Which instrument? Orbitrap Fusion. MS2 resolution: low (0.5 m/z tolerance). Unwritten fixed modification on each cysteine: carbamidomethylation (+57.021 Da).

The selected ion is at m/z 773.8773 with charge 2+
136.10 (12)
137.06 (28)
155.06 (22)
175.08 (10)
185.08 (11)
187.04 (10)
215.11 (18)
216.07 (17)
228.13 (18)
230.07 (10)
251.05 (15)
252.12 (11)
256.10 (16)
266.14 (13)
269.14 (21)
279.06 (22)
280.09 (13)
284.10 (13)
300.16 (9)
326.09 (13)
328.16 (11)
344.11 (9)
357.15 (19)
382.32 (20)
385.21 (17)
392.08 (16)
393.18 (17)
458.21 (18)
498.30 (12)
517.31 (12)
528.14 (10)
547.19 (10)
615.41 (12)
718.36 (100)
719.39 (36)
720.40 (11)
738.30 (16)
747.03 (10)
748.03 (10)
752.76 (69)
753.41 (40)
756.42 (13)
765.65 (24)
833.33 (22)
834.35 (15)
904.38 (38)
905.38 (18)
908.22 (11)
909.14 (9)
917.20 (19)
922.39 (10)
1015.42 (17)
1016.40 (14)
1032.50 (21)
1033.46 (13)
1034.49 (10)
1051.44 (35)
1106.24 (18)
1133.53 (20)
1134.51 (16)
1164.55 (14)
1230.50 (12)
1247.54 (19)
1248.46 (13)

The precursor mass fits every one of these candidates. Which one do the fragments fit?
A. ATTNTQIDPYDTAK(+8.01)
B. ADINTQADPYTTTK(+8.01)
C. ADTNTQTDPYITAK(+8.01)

(B)
The b and y ion matches total 2 for A, 13 for B and 3 for C.

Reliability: 99%
Annotation: 155.06 = y_1, 256.10 = y_2, 357.15 = y_3, 458.21 = y_4, 718.36 = y_6, 833.33 = y_7, 904.38 = y_8, 1032.50 = y_9, 1133.53 = y_10, 1247.54 = y_11, 738.30 = y_13 2+, 187.04 = b_2, 300.16 = b_3, 137.06 = y_1-H2O, 1015.42 = y_9-NH3, 1230.50 = y_11-NH3, 136.10 = imm(Y), 719.39 = y_6 isotope, 834.35 = y_7 isotope, 905.38 = y_8 isotope, 1033.46 = y_9 isotope, 1134.51 = y_10 isotope, 1248.46 = y_11 isotope